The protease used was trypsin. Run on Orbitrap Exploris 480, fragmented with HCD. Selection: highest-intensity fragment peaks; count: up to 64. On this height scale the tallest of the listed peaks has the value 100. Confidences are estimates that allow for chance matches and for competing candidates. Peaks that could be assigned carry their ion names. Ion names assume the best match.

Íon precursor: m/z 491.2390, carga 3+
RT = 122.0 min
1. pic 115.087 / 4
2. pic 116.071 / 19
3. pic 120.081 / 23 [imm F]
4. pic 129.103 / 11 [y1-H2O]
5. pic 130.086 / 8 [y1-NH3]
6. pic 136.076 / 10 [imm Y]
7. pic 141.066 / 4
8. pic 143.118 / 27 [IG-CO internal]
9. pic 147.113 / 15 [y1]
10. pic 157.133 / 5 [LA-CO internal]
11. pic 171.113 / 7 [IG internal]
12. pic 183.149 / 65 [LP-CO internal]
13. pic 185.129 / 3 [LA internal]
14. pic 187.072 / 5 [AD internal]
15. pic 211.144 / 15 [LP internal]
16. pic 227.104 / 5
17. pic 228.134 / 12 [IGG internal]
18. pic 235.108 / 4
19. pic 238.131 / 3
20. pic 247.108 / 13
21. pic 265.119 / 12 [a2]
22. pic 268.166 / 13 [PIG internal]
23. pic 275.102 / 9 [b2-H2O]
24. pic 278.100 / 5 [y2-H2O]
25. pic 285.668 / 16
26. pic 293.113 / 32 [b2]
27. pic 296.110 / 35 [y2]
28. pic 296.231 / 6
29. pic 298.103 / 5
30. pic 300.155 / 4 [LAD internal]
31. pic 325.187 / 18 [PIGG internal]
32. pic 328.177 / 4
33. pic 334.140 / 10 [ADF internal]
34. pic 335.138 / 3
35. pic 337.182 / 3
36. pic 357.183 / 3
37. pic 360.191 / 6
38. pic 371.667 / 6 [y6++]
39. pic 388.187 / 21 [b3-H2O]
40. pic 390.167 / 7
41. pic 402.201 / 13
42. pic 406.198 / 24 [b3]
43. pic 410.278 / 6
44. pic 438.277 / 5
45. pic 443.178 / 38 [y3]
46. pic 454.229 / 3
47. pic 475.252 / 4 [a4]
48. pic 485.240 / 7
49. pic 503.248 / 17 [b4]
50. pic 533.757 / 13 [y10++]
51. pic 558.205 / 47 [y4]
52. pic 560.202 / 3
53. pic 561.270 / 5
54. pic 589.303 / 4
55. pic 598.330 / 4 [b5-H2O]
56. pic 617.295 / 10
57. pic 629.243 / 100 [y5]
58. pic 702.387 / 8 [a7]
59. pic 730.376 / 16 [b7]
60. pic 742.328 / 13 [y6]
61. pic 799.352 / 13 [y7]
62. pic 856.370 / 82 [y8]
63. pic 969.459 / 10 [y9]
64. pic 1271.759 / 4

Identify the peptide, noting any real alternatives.
1. EYLPIGGLADFC(mmts)K (confidence 0.99)